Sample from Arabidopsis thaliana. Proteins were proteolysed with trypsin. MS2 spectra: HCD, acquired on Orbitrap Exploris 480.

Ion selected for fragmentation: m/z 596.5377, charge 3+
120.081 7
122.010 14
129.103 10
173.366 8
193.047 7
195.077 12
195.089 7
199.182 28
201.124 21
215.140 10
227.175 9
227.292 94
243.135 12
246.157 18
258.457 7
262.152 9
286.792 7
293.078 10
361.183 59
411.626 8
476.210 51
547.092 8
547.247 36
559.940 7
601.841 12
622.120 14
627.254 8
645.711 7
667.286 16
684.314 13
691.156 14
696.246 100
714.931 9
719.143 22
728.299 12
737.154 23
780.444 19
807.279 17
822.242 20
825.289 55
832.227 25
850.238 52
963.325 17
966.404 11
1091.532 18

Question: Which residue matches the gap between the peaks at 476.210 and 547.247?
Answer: The gap equals 71.037 and corresponds to alanine (A), which has a residue mass of 71.037.

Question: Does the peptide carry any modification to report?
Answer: Yes. Modification(s): methylthio (MMTS) blocking on C2, methylthio (MMTS) blocking on C3 and methylthio (MMTS) blocking on C10.

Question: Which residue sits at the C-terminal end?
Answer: Alanine [A].

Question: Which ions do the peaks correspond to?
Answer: {"246.157": "y2", "361.183": "y3", "476.210": "y4", "547.247": "y5", "696.246": "y6", "825.289": "y7", "622.120": "b5", "737.154": "b6", "850.238": "b7", "963.325": "b8", "807.279": "y7-H2O", "547.092": "b4-H2O", "719.143": "b6-H2O", "832.227": "b7-H2O", "822.242": "a7", "195.089": "internal HG", "199.182": "internal LL-CO", "215.140": "internal LE-CO", "227.175": "internal LL", "243.135": "internal LE"}

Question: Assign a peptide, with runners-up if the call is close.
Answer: EC[+45.9877]C[+45.9877]HGDLLEC[+45.9877]ADDRA
Estimated confidence: 99%

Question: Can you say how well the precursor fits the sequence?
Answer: We calculate m/z 596.5377, so the error is +0.1 ppm.

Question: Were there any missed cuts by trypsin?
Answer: Missed cleavage count: 1; located after R14.

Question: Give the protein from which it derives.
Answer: Albumin (ALB, P02769, Bos taurus), residues 267 to 281 (other genes whose proteins hold it: 1).